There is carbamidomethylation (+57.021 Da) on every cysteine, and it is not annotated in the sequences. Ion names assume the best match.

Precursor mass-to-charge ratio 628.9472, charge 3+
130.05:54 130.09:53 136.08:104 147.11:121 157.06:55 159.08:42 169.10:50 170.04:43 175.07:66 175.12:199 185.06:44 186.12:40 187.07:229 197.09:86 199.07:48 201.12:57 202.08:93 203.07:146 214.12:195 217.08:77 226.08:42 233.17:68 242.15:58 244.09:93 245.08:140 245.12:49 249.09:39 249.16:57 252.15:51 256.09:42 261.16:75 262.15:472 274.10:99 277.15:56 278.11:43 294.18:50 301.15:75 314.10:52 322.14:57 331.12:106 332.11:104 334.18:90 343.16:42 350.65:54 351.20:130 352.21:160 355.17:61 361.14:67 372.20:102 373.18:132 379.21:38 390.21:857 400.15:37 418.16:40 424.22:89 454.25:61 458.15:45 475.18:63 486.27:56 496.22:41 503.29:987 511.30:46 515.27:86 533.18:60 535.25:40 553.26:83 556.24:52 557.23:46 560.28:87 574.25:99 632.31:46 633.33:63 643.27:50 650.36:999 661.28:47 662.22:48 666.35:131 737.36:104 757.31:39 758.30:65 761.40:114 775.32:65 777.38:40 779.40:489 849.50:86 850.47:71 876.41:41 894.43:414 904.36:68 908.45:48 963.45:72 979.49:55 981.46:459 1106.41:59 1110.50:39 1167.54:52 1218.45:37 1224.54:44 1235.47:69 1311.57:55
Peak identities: 157.06 [internal SS-H2O], 159.08 [internal GE-CO], 175.07 [internal SS], 175.12 [y1], 185.06 [internal SD-H2O], 186.12 [a2], 187.07 [internal GE], 197.09 [b2-NH3], 199.07 [internal ES-H2O], 202.08 [internal NS], 203.07 [internal SD], 214.12 [b2], 217.08 [internal ES], 226.08 [internal GGE-H2O], 244.09 [internal GGE], 245.08 [internal DE], 245.12 [y2-NH3], 252.15 [y4^2+], 256.09 [internal SGE-H2O], 262.15 [y2], 274.10 [internal SGE], 301.15 [b3], 314.10 [internal ESD-H2O], 331.12 [internal GESG], 332.11 [internal ESD], 361.14 [internal SSGE], 372.20 [y3-H2O], 373.18 [y3-NH3], 390.21 [y3], 486.27 [y4-NH3], 503.29 [y4], 556.24 [b6-H2O], 574.25 [b6], 633.33 [y5-NH3], 643.27 [b7-H2O], 650.36 [y5], 661.28 [b7], 757.31 [b9-H2O], 758.30 [b9-NH3], 761.40 [y6-H2O], 775.32 [b9], 779.40 [y6], 876.41 [y7-H2O], 894.43 [y7], 904.36 [b10], 963.45 [y8-H2O], 981.46 [y8], 1106.41 [b12], 1110.50 [y9], 1167.54 [y10], 1218.45 [b13-NH3], 1224.54 [y11], 1235.47 [b13]
Peptide: VNSSGESGGESDEFLQSR
Match probability: 0.99
Molecular formula: C75H117N23O34
Cleavages seen: 14 of 17
Taxon: Mus musculus
Order not shown by the fragments: V1-N2, S4-E6
Likely also present: LQHQTELENQLEYNK [z=3] - 147.11 [y1], 242.15 [b2], 261.16 [y2], 379.21 [b3], 424.22 [y3], 553.26 [y4], 666.35 [y5], 737.36 [b6], 908.45 [y7], 979.49 [b8]

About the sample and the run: Source species: Mus musculus. Streptavidin bead pull-down of biotinylated proteins from TurboID-MFN2 expressing cells; LC-MS/MS on Q Exactive. Experimental condition: strain: B16F10; material: cells; genotype: stable expression of TurboID-MFN2; extract: streptavidin pull-down of biotinylated proteins. Protein cleavage by trypsin. Tandem mass spectra were obtained on Q Exactive by means of HCD fragmentation.